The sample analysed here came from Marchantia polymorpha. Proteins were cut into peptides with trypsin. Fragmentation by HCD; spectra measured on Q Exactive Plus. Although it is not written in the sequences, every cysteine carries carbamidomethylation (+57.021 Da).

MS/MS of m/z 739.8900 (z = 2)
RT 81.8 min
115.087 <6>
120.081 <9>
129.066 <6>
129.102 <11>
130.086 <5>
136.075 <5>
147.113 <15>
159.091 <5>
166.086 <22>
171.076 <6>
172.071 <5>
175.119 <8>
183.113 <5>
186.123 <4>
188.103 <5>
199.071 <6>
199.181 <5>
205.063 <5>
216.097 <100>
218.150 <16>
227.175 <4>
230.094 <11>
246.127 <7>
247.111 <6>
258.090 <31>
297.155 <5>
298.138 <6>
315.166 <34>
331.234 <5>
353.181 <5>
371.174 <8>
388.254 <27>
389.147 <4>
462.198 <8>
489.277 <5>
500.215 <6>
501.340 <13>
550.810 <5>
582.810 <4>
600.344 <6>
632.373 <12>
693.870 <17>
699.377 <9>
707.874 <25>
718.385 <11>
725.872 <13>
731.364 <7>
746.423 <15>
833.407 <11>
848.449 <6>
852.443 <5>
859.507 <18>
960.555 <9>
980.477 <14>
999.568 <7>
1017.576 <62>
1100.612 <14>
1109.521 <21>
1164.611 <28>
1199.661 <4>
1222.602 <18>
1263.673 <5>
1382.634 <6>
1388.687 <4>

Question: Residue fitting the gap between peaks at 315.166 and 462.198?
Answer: gap=147.032; residue=methionine (M) with oxidation; residue mass=147.035

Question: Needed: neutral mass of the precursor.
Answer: 1477.765 Da, which is the difference m/z − 1.00728 multiplied by 2.

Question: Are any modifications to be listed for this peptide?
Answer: Yes. On the peptide: oxidation on M4.

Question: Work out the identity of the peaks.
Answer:
- 216.097: b2
- 1017.576: y10
- 315.166: b3
- 1164.611: y11
- 388.254: y4
- 859.507: y8
- 218.150: y2
- 147.113: y1
- 746.423: y7
- 1100.612: y11-CH4SO
- 501.340: y5
- 632.373: y6
- 129.102: y1-H2O
- 960.555: y9
- 462.198: b4
- 999.568: y10-H2O
- 298.138: b3-NH3
- 247.111: internal VM(ox)
- 199.071: b2-NH3
- 297.155: b3-H2O
- 205.063: internal M(ox)G
- 1263.673: y12
- 130.086: y1-NH3
- 550.810: y11-CH4SO++
- 188.103: a2
- 331.234: y3
- 582.810: y11++

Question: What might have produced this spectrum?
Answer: TNVM(ox)GTLNMLGLAK
Posterior probability: 0.99

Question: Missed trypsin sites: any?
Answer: No missed sites.

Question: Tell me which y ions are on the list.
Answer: y1, y2, y3, y4, y5, y6, y7, y8, y9, y10, y11 and y12.

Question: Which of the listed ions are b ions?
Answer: b2, b3 and b4.